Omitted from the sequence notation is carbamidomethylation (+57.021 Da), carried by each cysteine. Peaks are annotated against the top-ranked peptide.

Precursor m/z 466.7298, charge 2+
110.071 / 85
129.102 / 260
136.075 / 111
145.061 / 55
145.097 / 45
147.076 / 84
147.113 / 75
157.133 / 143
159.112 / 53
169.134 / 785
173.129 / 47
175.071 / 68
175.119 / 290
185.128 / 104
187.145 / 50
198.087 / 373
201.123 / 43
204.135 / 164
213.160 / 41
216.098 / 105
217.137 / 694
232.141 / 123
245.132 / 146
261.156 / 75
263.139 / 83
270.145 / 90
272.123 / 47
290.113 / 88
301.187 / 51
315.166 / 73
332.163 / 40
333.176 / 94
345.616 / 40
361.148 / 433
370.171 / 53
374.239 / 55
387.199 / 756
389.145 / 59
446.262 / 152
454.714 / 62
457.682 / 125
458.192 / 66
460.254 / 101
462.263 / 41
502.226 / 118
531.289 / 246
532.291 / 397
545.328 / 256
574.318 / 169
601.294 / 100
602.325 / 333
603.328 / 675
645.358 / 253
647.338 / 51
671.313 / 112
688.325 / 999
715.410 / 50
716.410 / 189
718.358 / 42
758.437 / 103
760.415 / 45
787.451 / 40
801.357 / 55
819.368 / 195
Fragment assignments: 175.119 is y1, 217.137 is a2, 245.132 is b2, 332.163 is b3, 370.171 is y3-NH3, 387.199 is y3, 502.226 is y4, 601.294 is y5, 688.325 is y6, 801.357 is y7-H2O, 819.368 is y7
Likeliest peptide: LMSVDPDR (confidence 0.99)
Mods: none | Elemental formula: C38H65N11O14S | Precursor error: +1.9 ppm | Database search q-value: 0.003 | Protein: Pre-rRNA-processing protein TSR1 homolog (TSR1, Q2NL82) | Residues: 684-691

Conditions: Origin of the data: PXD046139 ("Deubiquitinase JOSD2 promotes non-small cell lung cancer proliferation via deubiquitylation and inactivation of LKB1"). The origin of the sample is Homo sapiens. Sample conditions: material: cell lysate affinity pull-down. For digestion, trypsin was used. Fragmentation was carried out by HCD, with Q Exactive Plus as the instrument.